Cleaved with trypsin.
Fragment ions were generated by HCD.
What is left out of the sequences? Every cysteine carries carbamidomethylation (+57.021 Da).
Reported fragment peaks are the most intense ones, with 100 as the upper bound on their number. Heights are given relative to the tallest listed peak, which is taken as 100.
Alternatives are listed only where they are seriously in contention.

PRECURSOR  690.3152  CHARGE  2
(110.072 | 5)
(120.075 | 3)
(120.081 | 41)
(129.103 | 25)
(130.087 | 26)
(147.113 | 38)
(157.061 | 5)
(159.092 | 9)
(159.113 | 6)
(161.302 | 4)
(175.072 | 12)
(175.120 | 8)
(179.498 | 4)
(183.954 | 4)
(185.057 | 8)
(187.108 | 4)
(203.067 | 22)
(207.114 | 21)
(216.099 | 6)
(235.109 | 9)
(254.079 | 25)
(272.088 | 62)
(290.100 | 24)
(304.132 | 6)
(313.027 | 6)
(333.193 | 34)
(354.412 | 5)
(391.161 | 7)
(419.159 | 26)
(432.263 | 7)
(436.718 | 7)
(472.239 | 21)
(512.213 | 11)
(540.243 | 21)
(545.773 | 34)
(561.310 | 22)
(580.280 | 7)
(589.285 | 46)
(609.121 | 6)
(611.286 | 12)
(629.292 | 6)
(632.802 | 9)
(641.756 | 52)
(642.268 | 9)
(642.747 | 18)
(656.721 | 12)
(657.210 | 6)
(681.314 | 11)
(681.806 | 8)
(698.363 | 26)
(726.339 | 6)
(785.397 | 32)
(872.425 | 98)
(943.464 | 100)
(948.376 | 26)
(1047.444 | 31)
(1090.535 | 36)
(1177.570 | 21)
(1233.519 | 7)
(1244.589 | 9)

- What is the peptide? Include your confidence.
  N[+0.9840]SSFASSHEVWK - 99%

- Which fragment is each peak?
  943.46 is y8, 872.43 is y7, 272.09 is b3-H2O, 589.29 is y10++, 120.08 is immonium F, 147.11 is y1, 1090.54 is y9, 333.19 is y2, 545.77 is y9++, 785.40 is y6, 1047.44 is b10, 698.36 is y5, 419.16 is b4-H2O, 948.38 is b9, 130.09 is y1-NH3, 129.10 is y1-H2O, 290.10 is b3, 561.31 is y4, 203.07 is b2, 1177.57 is y10, 472.24 is y8++, 207.11 is internal SF-CO, 175.07 is a2, 681.31 is p-H2O++, 159.09 is immonium W, 235.11 is internal SF, 632.80 is y11++, 681.81 is p-NH3++, 185.06 is b2-H2O, 432.26 is y3, 580.28 is y10-H2O++, 1233.52 is b11, 436.72 is y7++, 110.07 is immonium H